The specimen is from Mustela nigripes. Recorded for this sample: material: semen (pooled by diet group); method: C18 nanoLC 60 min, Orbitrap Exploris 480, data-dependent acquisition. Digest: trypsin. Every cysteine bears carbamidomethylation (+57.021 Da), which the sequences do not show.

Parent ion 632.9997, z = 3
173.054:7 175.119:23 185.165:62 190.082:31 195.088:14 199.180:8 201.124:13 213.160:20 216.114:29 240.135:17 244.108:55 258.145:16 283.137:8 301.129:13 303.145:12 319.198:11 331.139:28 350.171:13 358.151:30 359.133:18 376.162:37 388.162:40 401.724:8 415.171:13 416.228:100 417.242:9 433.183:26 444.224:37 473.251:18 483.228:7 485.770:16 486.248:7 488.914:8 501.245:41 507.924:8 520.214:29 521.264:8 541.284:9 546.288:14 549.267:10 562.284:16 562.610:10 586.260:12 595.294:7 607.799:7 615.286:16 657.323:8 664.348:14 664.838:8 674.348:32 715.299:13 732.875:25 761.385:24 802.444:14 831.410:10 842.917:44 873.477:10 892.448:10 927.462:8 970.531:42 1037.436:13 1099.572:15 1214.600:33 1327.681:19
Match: IVYGHLDEPAKQEIER
Est. probability: 0.99
Could also be: none in contention
Modifications: none; Chemical formula: C84H133N23O27; Precursor mass error: +1.7 ppm; Matched intensity: 41%; Cleavages seen: 14 of 15; Neutral mass: 1895.977 Da; Residues the ladder does not order: I14-E15
Annotated peaks: a2 185.165, y14^2 842.917, y8 970.531, y10 1214.600, y5 674.348, YGH internal 358.151, y12^2 732.875, y13^2 761.385, y1 175.119, b2 213.160, y11 1327.681, y14^3 562.284, y8^2 485.770, y9 1099.572, y4 546.288, y6 802.444, y11^2 664.348, y7 873.477, y15^2 892.448, y3 417.242, y9-H2O^2 541.284, y13^3 507.924, b8 927.462, y5-NH3 657.323, y6^2 401.724, y10^2 607.799